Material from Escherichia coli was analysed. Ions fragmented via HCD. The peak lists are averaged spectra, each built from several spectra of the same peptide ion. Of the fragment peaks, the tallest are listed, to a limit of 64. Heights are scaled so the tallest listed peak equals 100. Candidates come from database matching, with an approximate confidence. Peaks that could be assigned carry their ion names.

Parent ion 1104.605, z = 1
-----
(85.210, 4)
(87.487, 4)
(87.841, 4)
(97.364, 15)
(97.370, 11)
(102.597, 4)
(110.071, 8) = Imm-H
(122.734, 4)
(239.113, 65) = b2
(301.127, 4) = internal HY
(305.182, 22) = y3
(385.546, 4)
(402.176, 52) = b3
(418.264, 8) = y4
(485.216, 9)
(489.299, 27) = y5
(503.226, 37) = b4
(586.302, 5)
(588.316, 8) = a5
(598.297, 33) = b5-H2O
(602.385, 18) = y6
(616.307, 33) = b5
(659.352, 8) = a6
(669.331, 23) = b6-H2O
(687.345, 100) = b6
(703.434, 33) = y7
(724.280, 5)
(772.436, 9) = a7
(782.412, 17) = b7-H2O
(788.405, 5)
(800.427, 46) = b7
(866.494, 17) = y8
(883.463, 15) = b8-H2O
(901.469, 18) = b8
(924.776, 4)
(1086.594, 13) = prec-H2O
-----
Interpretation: THYTLALTGK
How sure: 0.99
Runners-up: none
Mods: none
Molecular formula: C50H81N13O15
Theoretical neutral mass: 1103.5975 Da
Bond coverage: 7 of 9
From protein: 4-aminobutyrate aminotransferase GabT (gabT, P22256)
Position in protein: 142-151
Species: Escherichia coli